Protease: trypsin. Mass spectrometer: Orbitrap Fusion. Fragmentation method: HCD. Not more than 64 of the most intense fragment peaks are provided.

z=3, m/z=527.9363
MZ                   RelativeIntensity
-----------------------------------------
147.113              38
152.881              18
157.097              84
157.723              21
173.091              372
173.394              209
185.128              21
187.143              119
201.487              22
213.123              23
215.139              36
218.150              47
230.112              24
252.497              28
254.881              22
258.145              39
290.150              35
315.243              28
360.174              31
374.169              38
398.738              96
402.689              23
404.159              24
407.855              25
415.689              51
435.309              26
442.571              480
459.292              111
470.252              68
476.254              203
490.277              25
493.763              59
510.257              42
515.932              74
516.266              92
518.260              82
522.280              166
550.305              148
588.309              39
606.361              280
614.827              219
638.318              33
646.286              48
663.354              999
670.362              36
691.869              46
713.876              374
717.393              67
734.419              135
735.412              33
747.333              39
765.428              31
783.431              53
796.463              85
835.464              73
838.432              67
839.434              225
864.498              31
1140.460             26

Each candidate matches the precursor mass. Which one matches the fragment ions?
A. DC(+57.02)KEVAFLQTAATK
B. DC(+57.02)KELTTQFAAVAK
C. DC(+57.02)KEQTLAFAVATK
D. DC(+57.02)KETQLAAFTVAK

DC(+57.02)KELTTQFAAVAK, choice B. Matched b and y fragment ions: 2 for A, 10 for B, 2 for C and 3 for D.

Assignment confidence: high
Peaks accounted for: 606.361 (y6) | 734.419 (y7) | 459.292 (y5) | 835.464 (y8) | 717.393 (y7-NH3) | 415.689 (b7-H2O 2+) | 646.286 (b5) | 218.150 (y2) | 747.333 (b6) | 374.169 (b6 2+) | 147.113 (y1) | 404.159 (b3)